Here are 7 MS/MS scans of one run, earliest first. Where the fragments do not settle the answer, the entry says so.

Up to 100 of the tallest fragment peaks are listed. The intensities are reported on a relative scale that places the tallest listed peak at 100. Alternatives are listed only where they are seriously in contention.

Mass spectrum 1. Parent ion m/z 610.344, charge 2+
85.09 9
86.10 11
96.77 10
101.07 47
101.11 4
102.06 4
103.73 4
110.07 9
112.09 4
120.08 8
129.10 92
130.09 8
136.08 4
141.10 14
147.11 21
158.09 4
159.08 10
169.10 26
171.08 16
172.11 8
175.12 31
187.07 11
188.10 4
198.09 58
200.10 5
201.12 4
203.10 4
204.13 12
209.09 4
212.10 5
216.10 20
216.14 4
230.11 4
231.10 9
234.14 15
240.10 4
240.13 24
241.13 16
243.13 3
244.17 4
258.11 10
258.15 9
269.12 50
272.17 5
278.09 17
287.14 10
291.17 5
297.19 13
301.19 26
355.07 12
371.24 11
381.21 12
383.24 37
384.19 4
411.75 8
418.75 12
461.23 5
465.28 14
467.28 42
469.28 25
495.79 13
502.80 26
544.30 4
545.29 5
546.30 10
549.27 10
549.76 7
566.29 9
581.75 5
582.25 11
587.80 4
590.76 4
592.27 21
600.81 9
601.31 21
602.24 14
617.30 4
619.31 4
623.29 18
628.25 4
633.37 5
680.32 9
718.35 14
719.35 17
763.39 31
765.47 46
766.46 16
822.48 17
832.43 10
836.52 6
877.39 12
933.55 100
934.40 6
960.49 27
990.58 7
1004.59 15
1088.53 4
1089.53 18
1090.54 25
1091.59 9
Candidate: [Carbamidomethyl]-ASAPAPAKPAPGK [fair]
Fragment annotation:
101.07,a1
101.11,Imm-K
129.10,y1-H2O
130.09,y1-NH3
147.11,y1
188.10,a2
198.09,b2-H2O
204.13,y2
216.10,b2
240.13,int(APA)
269.12,b3-H2O
287.14,b3
297.19,int(PAK)
301.19,y3
383.24,y8^2
384.19,b4
418.75,y9^2
465.28,int(PAPAK)
467.28,y10^2
469.28,y5
502.80,y11^2
765.47,y8
933.55,y10
1004.59,y11

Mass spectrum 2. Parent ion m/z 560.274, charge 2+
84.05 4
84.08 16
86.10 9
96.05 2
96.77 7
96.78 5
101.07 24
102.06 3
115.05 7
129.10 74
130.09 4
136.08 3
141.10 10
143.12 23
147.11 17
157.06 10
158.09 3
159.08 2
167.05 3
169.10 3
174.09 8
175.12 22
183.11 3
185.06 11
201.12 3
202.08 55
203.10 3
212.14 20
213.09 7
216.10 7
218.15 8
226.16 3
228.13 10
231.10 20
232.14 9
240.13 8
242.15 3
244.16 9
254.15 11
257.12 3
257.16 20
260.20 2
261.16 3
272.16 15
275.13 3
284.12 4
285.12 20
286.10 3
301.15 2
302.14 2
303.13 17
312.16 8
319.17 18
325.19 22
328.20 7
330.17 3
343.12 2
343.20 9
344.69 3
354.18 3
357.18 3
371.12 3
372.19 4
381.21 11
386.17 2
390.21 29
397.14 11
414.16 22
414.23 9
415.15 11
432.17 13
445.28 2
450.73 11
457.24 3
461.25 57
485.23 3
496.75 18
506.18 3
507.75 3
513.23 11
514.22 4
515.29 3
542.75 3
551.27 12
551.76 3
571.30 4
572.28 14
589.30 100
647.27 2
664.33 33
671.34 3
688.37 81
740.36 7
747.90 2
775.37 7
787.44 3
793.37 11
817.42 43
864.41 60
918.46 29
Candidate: SNTEVQAASGR [firm]
Fragment annotation:
84.05,Imm-E-H2O
101.07,Imm-Q
102.06,Imm-E
158.09,y1-NH3
159.08,int(AS)
174.09,a2
175.12,y1
185.06,b2-NH3
202.08,b2
203.10,int(TE-CO)
213.09,int(TE-H2O)
216.10,int(NT)
228.13,int(VQ)
231.10,int(TE)
232.14,y2
275.13,a3
285.12,b3-H2O
286.10,b3-NH3
303.13,b3
312.16,int(TEV-H2O)
319.17,y3
330.17,int(TEV)
344.69,y7^2
357.18,int(EVQ)
390.21,y4
414.16,b4-H2O
415.15,b4-NH3
432.17,b4
450.73,y9-H2O^2
461.25,y5
507.75,y10-H2O^2
513.23,b5-H2O
514.22,b5-NH3
551.27,precursor-H2O^2
551.76,precursor-NH3^2
571.30,y6-H2O
572.28,y6-NH3
589.30,y6
671.34,y7-NH3
688.37,y7
817.42,y8
918.46,y9

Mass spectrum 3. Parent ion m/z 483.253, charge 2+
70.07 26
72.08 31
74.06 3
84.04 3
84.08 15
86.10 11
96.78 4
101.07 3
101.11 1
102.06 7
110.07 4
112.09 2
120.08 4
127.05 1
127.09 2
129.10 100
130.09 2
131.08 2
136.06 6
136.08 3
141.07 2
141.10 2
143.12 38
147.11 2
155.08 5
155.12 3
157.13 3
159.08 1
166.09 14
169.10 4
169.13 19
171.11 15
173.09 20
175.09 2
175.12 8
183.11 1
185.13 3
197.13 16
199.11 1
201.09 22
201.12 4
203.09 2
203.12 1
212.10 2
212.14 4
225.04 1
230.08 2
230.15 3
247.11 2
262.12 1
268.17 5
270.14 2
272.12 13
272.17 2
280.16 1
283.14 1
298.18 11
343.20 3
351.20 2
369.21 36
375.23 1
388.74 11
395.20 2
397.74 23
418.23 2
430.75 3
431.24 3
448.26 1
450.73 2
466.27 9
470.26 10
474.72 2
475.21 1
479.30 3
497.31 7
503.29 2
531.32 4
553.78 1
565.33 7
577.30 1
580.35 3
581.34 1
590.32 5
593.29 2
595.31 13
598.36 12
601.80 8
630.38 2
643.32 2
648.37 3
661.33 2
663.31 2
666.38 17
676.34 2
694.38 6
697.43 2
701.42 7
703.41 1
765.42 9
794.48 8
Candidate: AEAVLSM[Oxidation]TK [fair]
Fragment annotation:
72.08,Imm-V
74.06,Imm-T
84.04,Imm-E-H2O
84.08,Imm-K-NH3
86.10,Imm-L/I
101.11,Imm-K
102.06,Imm-E
129.10,y1-H2O
130.09,y1-NH3
147.11,y1
173.09,a2
201.09,b2
230.15,y2-H2O
272.12,b3
395.20,y3
418.23,y4-CH4SO
466.27,b5-H2O
531.32,y5-CH4SO
577.30,y5-H2O
595.31,y5
630.38,y6-CH4SO
694.38,y6
701.42,y7-CH4SO
765.42,y7

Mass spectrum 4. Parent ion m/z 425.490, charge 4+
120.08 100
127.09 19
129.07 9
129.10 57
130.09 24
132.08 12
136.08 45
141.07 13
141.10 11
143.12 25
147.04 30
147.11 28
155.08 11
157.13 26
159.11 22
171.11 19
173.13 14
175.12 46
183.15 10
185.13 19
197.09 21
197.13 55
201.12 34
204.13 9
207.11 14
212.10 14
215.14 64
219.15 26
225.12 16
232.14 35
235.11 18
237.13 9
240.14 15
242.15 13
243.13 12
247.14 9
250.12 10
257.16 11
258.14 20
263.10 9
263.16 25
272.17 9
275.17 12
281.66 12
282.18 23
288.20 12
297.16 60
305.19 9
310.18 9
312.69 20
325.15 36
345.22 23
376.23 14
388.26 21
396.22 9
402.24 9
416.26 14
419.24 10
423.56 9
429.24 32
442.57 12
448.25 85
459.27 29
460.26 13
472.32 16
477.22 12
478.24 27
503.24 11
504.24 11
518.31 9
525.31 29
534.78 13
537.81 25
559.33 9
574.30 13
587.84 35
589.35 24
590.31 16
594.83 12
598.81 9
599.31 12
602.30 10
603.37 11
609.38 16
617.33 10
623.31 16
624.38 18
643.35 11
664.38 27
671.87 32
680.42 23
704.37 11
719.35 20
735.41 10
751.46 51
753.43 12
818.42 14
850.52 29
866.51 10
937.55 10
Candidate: ELLGPNHALEVHIQK with an M+1 precursor [firm]
Fragment annotation:
129.10,y1-H2O
130.09,y1-NH3
147.11,y1
215.14,a2
225.12,b2-H2O
243.13,b2
257.16,y2-H2O
258.14,y2-NH3
263.16,y4^2
275.17,y2
312.69,y5^2
388.26,y3
429.24,y11^3
448.25,y12^3
525.31,y4
537.81,y9^2
594.83,y10^2
624.38,y5
643.35,y11^2
671.87,y12^2
735.41,y6-H2O
866.51,y7
937.55,y8

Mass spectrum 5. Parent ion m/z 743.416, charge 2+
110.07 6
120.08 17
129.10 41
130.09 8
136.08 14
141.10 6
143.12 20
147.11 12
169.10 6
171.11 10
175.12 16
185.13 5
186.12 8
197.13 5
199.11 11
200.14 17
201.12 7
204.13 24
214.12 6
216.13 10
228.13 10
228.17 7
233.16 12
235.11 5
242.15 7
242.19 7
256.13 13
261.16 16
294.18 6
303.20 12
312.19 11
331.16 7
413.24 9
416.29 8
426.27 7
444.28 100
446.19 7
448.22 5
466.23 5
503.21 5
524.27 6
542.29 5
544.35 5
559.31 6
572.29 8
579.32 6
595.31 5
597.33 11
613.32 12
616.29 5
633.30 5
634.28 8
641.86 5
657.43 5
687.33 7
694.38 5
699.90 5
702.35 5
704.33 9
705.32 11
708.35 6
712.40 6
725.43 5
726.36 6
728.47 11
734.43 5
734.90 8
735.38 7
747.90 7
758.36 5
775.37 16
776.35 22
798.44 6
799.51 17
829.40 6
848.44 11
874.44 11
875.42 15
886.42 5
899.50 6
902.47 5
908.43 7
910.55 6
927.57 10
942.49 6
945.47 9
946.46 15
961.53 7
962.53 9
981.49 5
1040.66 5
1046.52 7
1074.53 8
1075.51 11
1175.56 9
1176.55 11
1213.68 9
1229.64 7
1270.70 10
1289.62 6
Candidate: unidentified

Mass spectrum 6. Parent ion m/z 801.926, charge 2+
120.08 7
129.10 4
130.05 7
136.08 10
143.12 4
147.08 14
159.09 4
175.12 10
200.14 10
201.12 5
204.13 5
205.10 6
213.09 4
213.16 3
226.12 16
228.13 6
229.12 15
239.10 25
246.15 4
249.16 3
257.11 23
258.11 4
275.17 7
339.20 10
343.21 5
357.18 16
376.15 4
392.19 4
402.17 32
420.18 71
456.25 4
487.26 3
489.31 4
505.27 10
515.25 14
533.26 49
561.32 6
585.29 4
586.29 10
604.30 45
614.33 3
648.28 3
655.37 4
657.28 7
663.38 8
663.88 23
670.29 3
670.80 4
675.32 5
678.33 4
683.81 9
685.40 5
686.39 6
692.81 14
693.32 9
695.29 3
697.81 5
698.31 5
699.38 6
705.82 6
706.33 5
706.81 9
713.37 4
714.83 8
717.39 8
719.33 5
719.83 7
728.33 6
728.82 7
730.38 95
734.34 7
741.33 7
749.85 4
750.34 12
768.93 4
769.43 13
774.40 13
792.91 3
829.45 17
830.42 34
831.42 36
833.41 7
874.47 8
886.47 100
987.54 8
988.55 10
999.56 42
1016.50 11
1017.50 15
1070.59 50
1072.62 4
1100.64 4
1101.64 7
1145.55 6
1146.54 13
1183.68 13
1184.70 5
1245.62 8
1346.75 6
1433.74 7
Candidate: [Delta:H(2)C(2)]-ETYIALGVPTQSAAR [good]
Fragment annotation:
136.08,Imm-Y
175.12,y1
229.12,a2
239.10,b2-H2O
257.11,b2
392.19,a3
402.17,b3-H2O
420.18,b3
505.27,a4
515.25,b4-H2O
533.26,b4
586.29,b5-H2O
604.30,b5
717.39,b6
730.38,y7
774.40,b7
829.45,y8
886.47,y9
999.56,y10
1070.59,y11
1183.68,y12
1346.75,y13

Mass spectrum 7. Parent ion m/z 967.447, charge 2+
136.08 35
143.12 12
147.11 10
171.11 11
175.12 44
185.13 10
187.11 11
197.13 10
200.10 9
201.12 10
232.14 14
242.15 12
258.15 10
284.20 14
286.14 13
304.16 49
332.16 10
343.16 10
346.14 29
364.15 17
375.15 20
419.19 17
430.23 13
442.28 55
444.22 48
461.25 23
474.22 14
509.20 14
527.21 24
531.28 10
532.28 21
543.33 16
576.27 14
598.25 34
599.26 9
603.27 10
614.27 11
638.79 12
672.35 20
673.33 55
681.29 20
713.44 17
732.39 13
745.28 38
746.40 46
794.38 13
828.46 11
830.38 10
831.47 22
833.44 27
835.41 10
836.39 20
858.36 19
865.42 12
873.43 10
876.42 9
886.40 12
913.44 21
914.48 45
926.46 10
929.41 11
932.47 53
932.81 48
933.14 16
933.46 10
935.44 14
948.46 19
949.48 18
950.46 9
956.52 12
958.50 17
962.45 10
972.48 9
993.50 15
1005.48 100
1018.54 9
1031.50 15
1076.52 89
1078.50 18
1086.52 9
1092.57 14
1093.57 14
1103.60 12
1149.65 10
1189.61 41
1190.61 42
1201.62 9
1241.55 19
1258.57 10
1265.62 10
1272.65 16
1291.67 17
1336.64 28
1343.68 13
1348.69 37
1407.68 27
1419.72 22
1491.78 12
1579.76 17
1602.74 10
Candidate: YS[Formyl]TYAMLAGDTSILDER [tentative]; alternatively YST[Formyl]YAMLAGDTSILDER [speculative]; alternatively [Formyl]-YSTYAMLAGDTSILDER [speculative]
Fragment annotation (first sequence):
136.08,Imm-Y
175.12,y1
242.15,int(LAG)
304.16,y2
419.19,y3
532.28,y4
732.39,y6
745.28,b6
833.44,y7
858.36,b7
929.41,b8
948.46,y8
1005.48,y9
1076.52,y10
1189.61,y11
1190.61,y11 13C

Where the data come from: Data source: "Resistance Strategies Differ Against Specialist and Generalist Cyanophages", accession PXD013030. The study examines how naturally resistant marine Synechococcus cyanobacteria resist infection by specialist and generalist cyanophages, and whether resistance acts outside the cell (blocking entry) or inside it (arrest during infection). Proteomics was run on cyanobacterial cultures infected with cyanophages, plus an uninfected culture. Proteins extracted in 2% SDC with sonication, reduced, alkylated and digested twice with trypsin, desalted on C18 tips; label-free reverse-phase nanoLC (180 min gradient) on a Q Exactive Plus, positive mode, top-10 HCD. Sample details: organism: Synechococcus; treatment: cyanophage infection. Digestion enzyme: trypsin. The fragments were produced by HCD.